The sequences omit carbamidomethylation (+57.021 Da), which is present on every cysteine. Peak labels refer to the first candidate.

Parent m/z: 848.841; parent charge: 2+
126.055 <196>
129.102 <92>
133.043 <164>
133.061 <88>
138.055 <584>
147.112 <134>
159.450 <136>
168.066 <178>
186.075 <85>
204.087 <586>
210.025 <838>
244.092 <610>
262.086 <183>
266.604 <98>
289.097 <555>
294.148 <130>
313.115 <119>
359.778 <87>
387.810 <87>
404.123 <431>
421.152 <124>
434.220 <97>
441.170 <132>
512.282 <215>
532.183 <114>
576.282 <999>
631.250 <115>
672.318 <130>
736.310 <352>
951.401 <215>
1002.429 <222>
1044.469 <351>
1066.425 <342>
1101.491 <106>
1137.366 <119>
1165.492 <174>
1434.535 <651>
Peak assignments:
147.112,y1 +K
294.148,y2 +M[Oxidation]
576.282,y5 +PGQ
736.310,y6 +C
951.401,y8 +SQ
1066.425,y9 +D
1165.492,y10 +V
244.092,b2 +DQ
404.123,b3 +C
532.183,b4 +Q
631.250,b5 +V
129.102,y1-H2O
512.282,y5-CH4SO
1002.429,y9-CH4SO
1101.491,y10-CH4SO
133.043,imm. C(cam)
Peptide matches:
#1 DQCQVDSQCPGQM[Oxidation]K | 98%
PTMs: oxidation on M13
Monoisotopic mass: 1695.6651 Da
Explained intensity: 45%
Source protein: WAP four-disulfide core domain protein 2 (WFDC2, Q14508)
Position in protein: 95-108
Organism: Homo sapiens
Measured neutral mass: 1695.667 Da

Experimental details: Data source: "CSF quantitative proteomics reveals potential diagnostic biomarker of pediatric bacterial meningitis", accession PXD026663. The sample was obtained from Homo sapiens. Experimental condition: material: cerebrospinal fluid. The proteins underwent trypsin digestion. What were the spectra measured on? Q Exactive. Fragments with a clear isotope pattern were recalculated as singly charged ions.